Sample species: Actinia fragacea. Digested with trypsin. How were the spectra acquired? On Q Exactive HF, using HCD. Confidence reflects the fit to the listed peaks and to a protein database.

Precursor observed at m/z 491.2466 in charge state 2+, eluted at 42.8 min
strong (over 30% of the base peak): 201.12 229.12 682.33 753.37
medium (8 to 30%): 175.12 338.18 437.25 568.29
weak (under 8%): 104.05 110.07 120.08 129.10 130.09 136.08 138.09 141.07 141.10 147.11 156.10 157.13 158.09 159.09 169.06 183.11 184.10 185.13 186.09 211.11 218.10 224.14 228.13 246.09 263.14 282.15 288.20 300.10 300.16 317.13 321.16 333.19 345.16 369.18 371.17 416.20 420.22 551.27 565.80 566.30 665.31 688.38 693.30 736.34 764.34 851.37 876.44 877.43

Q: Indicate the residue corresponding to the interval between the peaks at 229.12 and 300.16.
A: A gap of 71.04 fits alanine (A), residue mass 71.04.

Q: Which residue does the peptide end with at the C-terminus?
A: R, that is, arginine.

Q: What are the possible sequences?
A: DLANMVYR
Confidence: 99%

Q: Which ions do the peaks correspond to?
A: 175.12 [y1], 338.18 [y2], 437.25 [y3], 568.29 [y4], 682.33 [y5], 753.37 [y6], 229.12 [b2], 300.16 [b3], 158.09 [y1-NH3], 321.16 [y2-NH3], 420.22 [y3-NH3], 551.27 [y4-NH3], 665.31 [y5-NH3], 736.34 [y6-NH3], 211.11 [b2-H2O], 282.15 [b3-H2O], 201.12 [a2], 157.13 [internal-LA-CO], 185.13 [internal-LA], 186.09 [internal-AN], 218.10 [internal-NM-CO], 246.09 [internal-NM], 263.14 [internal-VY], 317.13 [internal-ANM], 345.16 [internal-NMV], 416.20 [internal-ANMV], 104.05 [immonium M], 136.08 [immonium Y]

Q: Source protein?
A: Uncharacterized protein LOC116287167 (LOC116287167, A0A6P8GZS5, Actinia tenebrosa), residues 133 to 140.